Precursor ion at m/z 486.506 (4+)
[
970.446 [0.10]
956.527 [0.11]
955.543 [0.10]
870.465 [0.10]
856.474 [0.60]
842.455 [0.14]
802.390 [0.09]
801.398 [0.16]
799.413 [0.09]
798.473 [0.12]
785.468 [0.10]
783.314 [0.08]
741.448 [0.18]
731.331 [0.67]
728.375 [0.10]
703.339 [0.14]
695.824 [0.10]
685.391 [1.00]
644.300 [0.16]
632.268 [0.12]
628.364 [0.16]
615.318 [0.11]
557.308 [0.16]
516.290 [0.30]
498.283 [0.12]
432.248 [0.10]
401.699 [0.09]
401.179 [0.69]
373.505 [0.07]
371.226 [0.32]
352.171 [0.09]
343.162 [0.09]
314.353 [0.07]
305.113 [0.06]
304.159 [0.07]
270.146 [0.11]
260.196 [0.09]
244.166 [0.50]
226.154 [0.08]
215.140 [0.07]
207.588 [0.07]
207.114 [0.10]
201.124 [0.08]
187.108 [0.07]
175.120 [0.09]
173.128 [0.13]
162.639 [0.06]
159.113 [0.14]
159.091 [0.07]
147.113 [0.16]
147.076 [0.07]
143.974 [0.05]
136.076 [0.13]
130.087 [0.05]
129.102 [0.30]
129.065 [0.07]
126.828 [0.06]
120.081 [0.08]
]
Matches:
#1 VTDRGDSVASVDMRPLPK, probability 99%
Molecular formula: C81H139N25O28S
Intensity explained: 41%
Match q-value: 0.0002
Protein match: non-specific serine/threonine protein kinase (LOC113492740, A0A7E5VD04)
Protein's organism: Trichoplusia ni
Observed mass: 1941.995 Da
Order taken from the database: D3-D6, A9-S10, M13-L16
Fragment ions: y1-H2O 129.102 | y1-NH3 130.087 | y1 147.113 | a2 173.128 | b2 201.124 | y2-H2O 226.154 | y2 244.166 | y6^2+ 371.226 | internal MRPL 498.283 | y10^2+ 557.308 | y17^3+ 615.318 | b6 644.300 | a7 703.339 | b7 731.331 | y6 741.448 | y7 856.474 | y8 955.543

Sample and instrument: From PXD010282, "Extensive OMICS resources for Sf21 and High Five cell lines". Organisms in this study: Spodoptera frugiperda and Trichoplusia ni. Experimental condition: strain: High Five; material: cells; extract: tryptic peptides, high pH reversed-phase prefractionated; method: MaxQuant Andromeda peak list, HCD FTMS. Digestion: trypsin. Processing: isotope clusters collapsed and converted to charge 1; other peaks left as measured.